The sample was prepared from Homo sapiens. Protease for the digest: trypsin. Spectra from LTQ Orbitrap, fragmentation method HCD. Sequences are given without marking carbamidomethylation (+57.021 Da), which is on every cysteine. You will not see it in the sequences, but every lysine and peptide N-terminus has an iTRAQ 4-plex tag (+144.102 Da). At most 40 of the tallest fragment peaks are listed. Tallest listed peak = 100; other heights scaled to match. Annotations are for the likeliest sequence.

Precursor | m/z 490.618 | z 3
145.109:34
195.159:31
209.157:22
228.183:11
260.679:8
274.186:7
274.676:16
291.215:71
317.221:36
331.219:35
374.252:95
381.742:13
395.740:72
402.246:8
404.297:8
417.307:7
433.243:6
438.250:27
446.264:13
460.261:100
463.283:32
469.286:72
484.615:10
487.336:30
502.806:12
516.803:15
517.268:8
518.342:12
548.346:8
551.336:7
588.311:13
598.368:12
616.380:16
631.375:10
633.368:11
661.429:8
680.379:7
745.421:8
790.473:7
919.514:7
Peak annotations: y1+ at 291.215 | y2+ at 438.250 | y3+ at 551.336 | y4+ at 680.379 | b1+ at 417.307 | b1++ at 209.157 | b2+ at 548.346 | b2++ at 274.676 | b3+ at 661.429 | b3++ at 331.219 | b4+ at 790.473 | b4++ at 395.740 | b5+ at 919.514 | b5++ at 460.261 | b6++ at 516.803 | y1-NH3+ at 274.186 | y2-CH4SO+ at 374.252 | y3-CH4SO+ at 487.336 | y4-CH4SO+ at 616.380 | y5-CH4SO+ at 745.421 | parent-CH4SO+++ at 469.286 | parent-H2O+++ at 484.615 | cleaved tag at 145.109
Proposed sequence: KMLEEIM(+15.99)K [secure, 99%]
Modified residues: oxidation on M7 | Formula: C56[13C]9H116N13[15N]3O17S2 | Matched intensity: 74% | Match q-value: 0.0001 | Protein: Fibrinogen gamma chain (FGG, P02679) | Protein positions: 114-121 | Organism: Homo sapiens | Order not fixed by the main ion series: none